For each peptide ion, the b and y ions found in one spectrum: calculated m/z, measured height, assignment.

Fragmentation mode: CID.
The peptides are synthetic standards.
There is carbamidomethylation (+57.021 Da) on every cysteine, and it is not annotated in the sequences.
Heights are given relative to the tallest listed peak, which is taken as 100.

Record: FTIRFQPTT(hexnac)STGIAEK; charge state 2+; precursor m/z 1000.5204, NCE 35
347.193 18 y3
460.277 4 y4
496.272 1 b8^2
517.298 10 y5
518.309 9 b4
555.780 1 y9^2
618.346 12 y6
648.335 1 b9^2
665.377 6 b5
705.378 12 y7
770.886 2 b12^2
793.436 79 b6
819.920 1 y13^2
862.946 2 b14^2
876.462 2 y14^2
890.488 100 b7
991.536 12 b8
1009.505 1 y8
1110.552 3 y9
1207.605 20 y10
1382.695 5 b10
1482.732 3 y12
1483.743 6 b11
1540.764 3 b12
1653.848 19 b13
1724.885 14 b14
1853.928 11 b15

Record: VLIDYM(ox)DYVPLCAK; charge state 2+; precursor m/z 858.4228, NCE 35
378.181 5 y3
441.271 1 b4
491.265 3 y4
588.317 100 y5
604.334 2 b5
638.291 3 y10^2
687.386 10 y6
751.370 3 b6
752.347 18 y12^2
808.889 1 y13^2
850.449 4 y7
965.476 8 y8
1029.460 5 b8
1112.511 8 y9
1128.528 44 b9
1275.575 5 y10
1338.665 3 b11
1390.602 9 y11
1498.696 2 b12
1503.686 1 y12

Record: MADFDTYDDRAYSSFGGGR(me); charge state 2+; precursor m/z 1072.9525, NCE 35
507.267 2 y5
536.270 30 y10^2
580.207 2 b5
594.299 45 y6
651.297 1 y12^2
681.331 6 y7
732.829 1 y13^2
783.353 100 y14^2
840.866 4 y15^2
844.395 6 y8
893.357 1 b15^2
914.400 80 y16^2
915.432 15 y9
959.345 3 b8
971.914 11 y17^2
1007.432 1 y18^2
1186.560 10 y11
1230.473 2 b10
1301.510 3 b11
1464.574 3 b12
1551.606 2 b13
1785.706 3 b15
1956.771 2 b18

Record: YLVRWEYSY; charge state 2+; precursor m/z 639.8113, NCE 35
182.081 4 y1
269.113 33 y2
277.155 13 b2
376.223 4 b3
424.227 2 b6^2
432.177 23 y3
501.738 1 y7^2
505.758 18 b7^2
532.324 14 b4
549.274 100 b8^2
558.280 24 y8^2
561.219 6 y4
718.404 7 b5
747.298 9 y5
847.446 57 b6
903.400 15 y6
1002.468 33 y7
1010.509 81 b7
1097.542 45 b8
1115.552 2 y8

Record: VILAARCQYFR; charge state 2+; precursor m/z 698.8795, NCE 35
213.160 22 b2
322.187 7 y2
326.244 20 b3
387.174 2 y5^2
392.729 6 b7^2
397.281 8 b4
465.224 10 y6^2
468.318 19 b5
485.251 22 y3
500.743 4 y7^2
536.261 23 y8^2
538.289 10 b9^2
592.803 23 y9^2
611.824 6 b10^2
613.309 29 y4
624.419 49 b6
649.345 18 y10^2
773.340 93 y5
784.450 12 b7
912.508 100 b8
929.441 5 y6
1000.478 8 y7
1071.515 8 y8
1075.572 67 b9
1184.599 2 y9
1222.640 94 b10

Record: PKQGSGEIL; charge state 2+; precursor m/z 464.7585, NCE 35
132.102 1 y1
226.155 17 b2
245.186 18 y2
342.669 20 b7^2
354.214 10 b3
399.211 100 b8^2
411.235 4 b4
431.250 1 y4
498.267 6 b5
518.282 1 y5
555.289 6 b6
575.304 3 y6
684.331 54 b7
703.362 15 y7
797.415 34 b8
831.457 8 y8

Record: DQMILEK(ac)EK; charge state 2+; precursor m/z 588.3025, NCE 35
244.093 40 b2
276.155 4 y2
288.155 1 y4^2
344.697 4 y5^2
375.133 41 b3
446.261 19 y3
466.760 2 y7^2
488.217 52 b4
530.789 3 y8^2
575.304 39 y4
601.301 13 b5
688.388 100 y5
730.344 14 b6
801.472 57 y6
900.450 5 b7
932.512 72 y7
1029.492 14 b8

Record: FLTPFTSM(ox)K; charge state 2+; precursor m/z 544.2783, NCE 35
261.160 33 b2
362.207 46 b3
363.678 12 y6^2
381.180 2 y3
414.202 30 y7^2
482.228 3 y4
629.296 3 y5
726.349 100 y6
827.397 77 y7
941.444 1 b8

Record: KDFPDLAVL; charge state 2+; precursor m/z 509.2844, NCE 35
231.170 11 y2
302.207 3 y3
391.198 7 b3
394.203 9 b7^2
443.737 100 b8^2
488.250 1 b4
603.277 1 b5
627.371 6 y6
716.361 7 b6
787.398 37 b7
886.467 64 b8

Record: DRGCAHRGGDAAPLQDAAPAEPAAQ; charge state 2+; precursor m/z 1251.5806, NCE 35
386.203 6 y4
560.225 1 b5
683.336 25 y7
697.283 2 b6
754.373 4 y8
781.866 16 b15^2
825.410 13 y9
839.379 44 b16^2
853.385 4 b7
874.898 2 b17^2
910.406 6 b8
940.437 1 y10
967.427 12 b9
971.972 2 y20^2
994.461 7 b20^2
1007.490 2 y21^2
1058.983 49 b21^2
1082.454 43 b10
1116.016 2 y23^2
1143.027 2 b23^2
1153.492 2 b11
1178.546 12 b24^2
1194.067 100 y24^2
1224.529 5 b12
1278.632 6 y13
1349.670 1 y14
1420.707 20 y15
1562.724 6 b15
1649.777 1 y18
1677.751 23 b16
1748.788 1 b17
1819.825 3 b18

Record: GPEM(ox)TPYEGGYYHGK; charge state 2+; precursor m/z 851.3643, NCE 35
284.124 2 b3
341.193 4 y3
431.159 4 b4
504.257 8 y4
532.207 8 b5
585.764 5 y10^2
636.288 2 y11^2
667.320 4 y5
709.806 11 y12^2
724.341 5 y6
749.801 3 b13^2
774.327 12 y13^2
778.312 3 b14^2
781.363 30 y7
792.323 2 b7
822.854 8 y14^2
910.405 9 y8
921.366 5 b8
978.387 1 b9
1073.469 5 y9
1170.521 100 y10
1198.472 3 b11
1271.569 21 y11
1361.535 5 b12
1418.604 5 y12
1498.594 10 b13
1547.647 2 y13